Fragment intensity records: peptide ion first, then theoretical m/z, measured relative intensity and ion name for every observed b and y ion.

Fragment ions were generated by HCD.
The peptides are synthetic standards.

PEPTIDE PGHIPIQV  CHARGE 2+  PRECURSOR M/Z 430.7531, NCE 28
118.086, 14 y1;
203.116, 1 b4++;
246.145, 24 y2;
251.642, 32 b5++;
292.140, 72 b3;
308.184, 15 b6++;
359.229, 3 y3;
372.214, 18 b7++;
405.224, 100 b4;
456.282, 20 y4;
502.277, 29 b5;
569.366, 1 y5;
615.361, 42 b6;
743.420, 9 b7

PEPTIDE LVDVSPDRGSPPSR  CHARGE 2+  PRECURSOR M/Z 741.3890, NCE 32
175.119, 15 y1;
213.160, 7 b2;
328.187, 15 b3;
378.709, 40 y7++;
427.255, 2 b4;
456.257, 10 y4;
484.749, 3 y9++;
514.287, 4 b5;
528.265, 7 y10++;
577.799, 100 y11++;
600.310, 7 y6;
635.313, 7 y12++;
684.847, 2 y13++;
756.411, 4 y7;
882.468, 2 b8;
1026.521, 8 b10;
1307.659, 4 b13

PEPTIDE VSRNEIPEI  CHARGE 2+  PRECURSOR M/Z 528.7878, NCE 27
132.102, 7 y1;
261.145, 2 y2;
350.193, 3 b6++;
358.197, 61 y3;
398.719, 7 b7++;
463.241, 4 b8++;
586.294, 23 b5;
600.324, 2 y5;
699.378, 100 b6;
925.474, 19 b8;
957.500, 1 y8

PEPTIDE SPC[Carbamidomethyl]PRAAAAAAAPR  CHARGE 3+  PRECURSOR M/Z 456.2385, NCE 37
175.119, 16 y1;
185.092, 8 b2;
272.172, 20 y2;
299.642, 1 b5++;
335.160, 1 b6++;
343.209, 21 y3;
345.123, 5 b3;
370.679, 4 b7++;
406.198, 3 b8++;
414.246, 50 y4;
441.716, 1 b9++;
463.270, 4 y10++;
485.283, 42 y5;
511.796, 100 y11++;
556.320, 20 y6;
591.812, 86 y12++;
598.277, 2 b5;
627.357, 11 y7;
640.338, 18 y13++;
669.314, 2 b6;
698.394, 8 y8;
740.351, 6 b7;
769.432, 16 y9;
811.388, 10 b8;
882.425, 6 b9;
953.462, 2 b10

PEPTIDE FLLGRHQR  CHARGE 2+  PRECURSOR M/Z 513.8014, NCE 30
175.119, 100 y1;
261.160, 57 b2;
298.672, 3 y4++;
303.178, 13 y2;
327.183, 8 y5++;
374.244, 3 b3;
383.725, 15 y6++;
426.746, 9 b7++;
440.236, 40 y3;
587.366, 24 b5;
653.359, 12 y5;
724.425, 21 b6;
766.443, 9 y6;
852.484, 48 b7

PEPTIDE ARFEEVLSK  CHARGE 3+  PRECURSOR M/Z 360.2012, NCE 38
147.113, 57 y1;
174.118, 1 y3++;
228.146, 57 b2;
234.145, 100 y2;
347.229, 45 y3;
375.214, 18 b3;
446.297, 7 y4;
504.257, 53 b4;
633.299, 36 b5

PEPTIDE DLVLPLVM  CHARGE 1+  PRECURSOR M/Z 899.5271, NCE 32
150.058, 5 y1;
229.118, 72 b2;
249.127, 36 y2;
328.187, 100 b3;
362.211, 4 y3;
441.271, 15 b4;
459.264, 74 y4;
538.324, 22 b5;
572.348, 10 y5;
651.408, 5 b6

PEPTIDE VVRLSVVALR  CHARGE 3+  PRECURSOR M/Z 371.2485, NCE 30
175.119, 46 y1;
199.144, 3 b2;
229.658, 3 y4++;
278.184, 4 b5++;
288.203, 23 y2;
327.719, 1 b6++;
355.245, 8 b3;
359.240, 100 y3;
457.301, 22 y8++;
458.309, 74 y4;
468.329, 4 b4;
506.835, 53 y9++;
555.361, 53 b5;
557.377, 10 y5;
644.409, 2 y6;
654.430, 49 b6;
753.498, 3 b7;
757.493, 4 y7

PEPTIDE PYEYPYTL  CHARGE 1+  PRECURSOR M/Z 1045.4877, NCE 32
233.150, 8 y2;
261.123, 87 b2;
390.166, 100 b3;
396.213, 5 y3;
493.266, 33 y4;
553.229, 28 b4;
650.282, 9 b5;
656.329, 13 y5;
813.345, 2 b6;
914.393, 2 b7

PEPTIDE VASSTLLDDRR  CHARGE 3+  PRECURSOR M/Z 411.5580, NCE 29
166.114, 5 y2++;
171.113, 15 b2;
175.119, 11 y1;
223.627, 9 y3++;
281.141, 1 y4++;
331.220, 21 y2;
337.683, 2 y5++;
394.225, 4 y6++;
444.749, 7 y7++;
446.247, 5 y3;
488.265, 12 y8++;
531.781, 100 y9++;
561.274, 2 y4;
567.299, 81 y10++;
674.358, 2 y5

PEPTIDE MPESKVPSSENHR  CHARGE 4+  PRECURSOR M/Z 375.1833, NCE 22
175.119, 2 y1;
213.614, 1 y3++;
276.132, 10 y7+++;
309.154, 1 y8+++;
321.651, 1 y5++;
336.673, 2 b6++;
358.143, 1 b3;
365.167, 3 y6++;
380.863, 1 y10+++;
413.694, 35 y7++;
423.878, 1 y11+++;
426.221, 3 y3;
456.229, 100 y12+++;
463.228, 2 y8++;
555.263, 1 y4;
570.791, 5 y10++;
573.270, 4 b5;
635.313, 4 y11++;
642.295, 4 y5;
729.327, 4 y6;
826.380, 4 y7

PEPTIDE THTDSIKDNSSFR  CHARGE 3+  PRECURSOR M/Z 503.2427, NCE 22
239.114, 37 b2;
340.162, 4 b3;
409.219, 2 y3;
427.212, 6 y7++;
449.717, 6 b8++;
455.188, 4 b4;
496.251, 4 y4;
506.738, 2 b9++;
527.270, 10 y9++;
584.783, 12 y10++;
610.294, 6 y5;
635.307, 100 y11++;
655.305, 6 b6;
725.321, 12 y6

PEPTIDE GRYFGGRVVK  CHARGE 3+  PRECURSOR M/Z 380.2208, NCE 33
147.113, 9 y1;
214.130, 17 b2;
246.181, 2 y2;
377.193, 14 b3;
397.706, 100 b7++;
447.241, 16 b8++;
496.775, 5 b9++;
524.262, 3 b4;
558.372, 2 y5;
581.283, 3 b5;
615.394, 7 y6;
638.305, 5 b6;
762.462, 1 y7